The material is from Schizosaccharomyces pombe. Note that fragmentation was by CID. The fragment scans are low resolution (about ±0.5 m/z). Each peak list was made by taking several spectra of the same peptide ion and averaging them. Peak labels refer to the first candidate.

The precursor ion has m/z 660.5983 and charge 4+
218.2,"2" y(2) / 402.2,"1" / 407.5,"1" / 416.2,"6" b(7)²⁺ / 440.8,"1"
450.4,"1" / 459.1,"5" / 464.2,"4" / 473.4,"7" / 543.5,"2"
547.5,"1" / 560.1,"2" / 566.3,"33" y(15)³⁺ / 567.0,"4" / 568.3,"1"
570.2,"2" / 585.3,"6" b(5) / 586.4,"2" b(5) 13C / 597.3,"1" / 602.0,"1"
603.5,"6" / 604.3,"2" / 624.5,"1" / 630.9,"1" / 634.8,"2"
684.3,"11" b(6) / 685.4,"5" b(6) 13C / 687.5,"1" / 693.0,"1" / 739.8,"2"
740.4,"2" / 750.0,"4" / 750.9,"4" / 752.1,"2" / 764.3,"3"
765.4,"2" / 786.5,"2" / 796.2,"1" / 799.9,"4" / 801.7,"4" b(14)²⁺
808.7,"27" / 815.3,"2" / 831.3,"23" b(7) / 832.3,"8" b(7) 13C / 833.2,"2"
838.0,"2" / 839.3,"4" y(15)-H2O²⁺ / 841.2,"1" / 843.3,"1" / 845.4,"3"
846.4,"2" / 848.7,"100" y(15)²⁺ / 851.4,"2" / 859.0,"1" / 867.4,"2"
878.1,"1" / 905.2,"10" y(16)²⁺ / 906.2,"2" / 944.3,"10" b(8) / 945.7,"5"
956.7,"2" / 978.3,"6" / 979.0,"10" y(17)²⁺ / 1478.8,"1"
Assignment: KNNVEVFLPVDFVTADKFDKDAK (prob. 0.99)
Chemical formula: C121H187N29O37; Calculated mass: 2638.3643 Da; Share of listed intensity explained: 63%; Bonds covered: 6 of 22; Protein match: Phosphoglycerate kinase (pgk1, O60101)